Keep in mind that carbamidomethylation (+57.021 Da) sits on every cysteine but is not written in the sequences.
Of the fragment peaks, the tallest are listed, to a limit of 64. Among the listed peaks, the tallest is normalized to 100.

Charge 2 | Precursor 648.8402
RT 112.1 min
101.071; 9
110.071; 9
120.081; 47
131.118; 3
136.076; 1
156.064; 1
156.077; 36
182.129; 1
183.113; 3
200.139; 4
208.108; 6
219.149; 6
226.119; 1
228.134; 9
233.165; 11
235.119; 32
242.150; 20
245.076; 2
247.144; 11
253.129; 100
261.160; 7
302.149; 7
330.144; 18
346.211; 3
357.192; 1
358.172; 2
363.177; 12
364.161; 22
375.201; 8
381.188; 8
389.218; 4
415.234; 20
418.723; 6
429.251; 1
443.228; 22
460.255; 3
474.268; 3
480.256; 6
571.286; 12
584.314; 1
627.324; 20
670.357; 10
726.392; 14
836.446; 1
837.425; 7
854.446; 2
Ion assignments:
- 156.077: y1 +H
- 253.129: y2 +P
- 381.188: y3 +Q
- 480.256: y4 +V
- 627.324: y5 +F
- 726.392: y6 +V
- 854.446: y7 +Q
- 330.144: b3 +[-17.0265]-QAF
- 443.228: b4 +L
- 571.286: b5 +Q
- 670.357: b6 +V
- 235.119: y2-H2O
- 363.177: y3-H2O
- 364.161: y3-NH3
- 837.425: y7-NH3
- 302.149: a3
- 415.234: a4
- 200.139: internal QV-CO
- 219.149: internal VF-CO
- 226.119: internal QP
- 228.134: internal QV
- 233.165: internal FL-CO
- 242.150: internal LQ
- 247.144: internal VF
- 261.160: internal FL
- 346.211: internal VFV
- 375.201: internal QVF
- 389.218: internal FLQ
- 460.255: internal AFLQ
- 474.268: internal QVFV
- 101.071: immonium Q
- 110.071: immonium H
- 120.081: immonium F
Putative peptide: [-17.0265]-QAFLQVFVQPH (confidence 0.99)
Monoisotopic mass: 1295.6663 Da
Precursor error: -0.3 ppm
Backbone bonds with an ion: 8 of 10
Protein match: Neural cell adhesion molecule 2 (NCAM2, O15394)
Protein positions: 293-303

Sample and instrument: The sample was obtained from Homo sapiens. Sample conditions: material: cerebrospinal fluid; method: label-free nanoLC-MS/MS, Q Exactive DDA Top12. Peptide fragmentation: HCD.